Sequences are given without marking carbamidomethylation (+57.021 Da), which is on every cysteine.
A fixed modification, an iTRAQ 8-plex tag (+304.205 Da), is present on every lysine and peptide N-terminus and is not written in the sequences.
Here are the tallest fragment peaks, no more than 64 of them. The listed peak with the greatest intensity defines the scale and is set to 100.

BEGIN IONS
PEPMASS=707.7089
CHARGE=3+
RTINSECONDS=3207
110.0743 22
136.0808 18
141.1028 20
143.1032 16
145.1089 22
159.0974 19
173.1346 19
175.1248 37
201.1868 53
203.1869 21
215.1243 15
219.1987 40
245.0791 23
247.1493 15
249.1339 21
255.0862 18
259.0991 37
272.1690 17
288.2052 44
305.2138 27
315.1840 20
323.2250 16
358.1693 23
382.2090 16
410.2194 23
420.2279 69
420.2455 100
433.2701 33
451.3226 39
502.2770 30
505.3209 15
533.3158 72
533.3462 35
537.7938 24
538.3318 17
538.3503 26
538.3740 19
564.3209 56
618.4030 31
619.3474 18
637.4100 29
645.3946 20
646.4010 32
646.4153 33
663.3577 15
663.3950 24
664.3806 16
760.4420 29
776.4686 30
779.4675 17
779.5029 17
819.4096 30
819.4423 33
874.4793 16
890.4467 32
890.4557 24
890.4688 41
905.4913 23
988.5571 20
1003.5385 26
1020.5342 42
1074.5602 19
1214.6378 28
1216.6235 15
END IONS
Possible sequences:
* DLINNGGLDELVFELR: high, 99%
PTMs: only the fixed ones | Error: -17.5 ppm | Observed mass: 2120.105 Da
Peak identities: 420.2455: b1, 533.3158: b2, 564.3209: y4, 288.2052: y2, 1020.5342: y8, 646.4010: b3, 618.4030: a3, 776.4686: y6, 760.4420: b4, 663.3950: y5, 905.4913: y7, 874.4793: b5, 505.3209: a2, 1216.6235: b9

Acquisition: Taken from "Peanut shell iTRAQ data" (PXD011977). Sample species: Arachis hypogaea. Recorded for this sample: run type: fraction series; material: shell; extract: high-pH reversed-phase peptide fraction; itraq channels: mixed treatment conditions. Digestion enzyme: trypsin. Analysis was carried out on TripleTOF 5600.